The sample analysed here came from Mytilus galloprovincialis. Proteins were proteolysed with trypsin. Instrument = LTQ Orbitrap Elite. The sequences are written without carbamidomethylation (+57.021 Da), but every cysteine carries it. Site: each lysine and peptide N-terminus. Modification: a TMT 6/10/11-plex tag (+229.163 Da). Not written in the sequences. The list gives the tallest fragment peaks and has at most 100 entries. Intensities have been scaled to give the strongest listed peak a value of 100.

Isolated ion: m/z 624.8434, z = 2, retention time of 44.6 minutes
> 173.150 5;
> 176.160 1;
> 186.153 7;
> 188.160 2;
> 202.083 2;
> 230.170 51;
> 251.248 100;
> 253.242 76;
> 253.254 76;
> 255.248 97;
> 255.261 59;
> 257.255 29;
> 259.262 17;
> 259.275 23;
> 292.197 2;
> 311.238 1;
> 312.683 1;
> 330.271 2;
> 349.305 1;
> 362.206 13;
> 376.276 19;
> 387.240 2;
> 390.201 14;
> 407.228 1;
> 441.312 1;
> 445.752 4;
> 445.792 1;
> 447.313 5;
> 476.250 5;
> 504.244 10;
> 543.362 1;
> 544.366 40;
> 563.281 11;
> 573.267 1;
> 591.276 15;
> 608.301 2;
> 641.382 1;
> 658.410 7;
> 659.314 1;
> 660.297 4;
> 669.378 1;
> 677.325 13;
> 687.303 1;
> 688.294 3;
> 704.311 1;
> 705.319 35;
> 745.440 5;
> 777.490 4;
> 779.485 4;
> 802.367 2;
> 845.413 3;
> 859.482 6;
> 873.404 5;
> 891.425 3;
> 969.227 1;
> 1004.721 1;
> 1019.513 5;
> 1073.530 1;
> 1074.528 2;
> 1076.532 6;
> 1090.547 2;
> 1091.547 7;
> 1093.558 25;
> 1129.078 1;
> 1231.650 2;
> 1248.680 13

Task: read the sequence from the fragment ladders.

Given a precursor m/z of 624.8434 and a charge of 2+, the neutral mass equals 1247.672 Da.

For the y series, read from the C-terminus and start from water plus a proton (19.018):
y1 376.276: +357.258 = K(+229.16)
y2 447.313: +71.037 = A
y3 544.366: +97.053 = P
y4 658.410: +114.044 = N
y5 745.440: +87.030 = S
y6 859.482: +114.042 = N
Difference between MH+ and the last y ion: 389.20 = C(+57.02) with the terminal +229.16

b series | from N-terminus | start H+ (1.007):
b1 390.201: +389.194 = C(+57.02) with the terminal +229.16
b2 504.244: +114.043 = N
b3 591.276: +87.032 = S
b4 705.319: +114.043 = N
b5 802.367: +97.048 = P
b6 873.404: +71.037 = A
MH+ - H2O - last b ion: 357.26 = K(+229.16)

The peptide that matches is CNSNPAK, with a calculated mass of 1247.670 Da.

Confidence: 0.99
Fragment ions:
* 376.276 = y1 +K
* 447.313 = y2 +A
* 544.366 = y3 +P
* 658.410 = y4 +N
* 745.440 = y5 +S
* 859.482 = y6 +N
* 390.201 = b1 +C
* 504.244 = b2 +N
* 591.276 = b3 +S
* 705.319 = b4 +N
* 802.367 = b5 +P
* 873.404 = b6 +A
* 641.382 = y4-17
* 573.267 = b3-18
* 687.303 = b4-18
* 688.294 = b4-17
* 362.206 = a1
* 476.250 = a2
* 563.281 = a3
* 677.325 = a4
* 845.413 = a6
* 1248.680 = precursor
* 230.170 = intact tag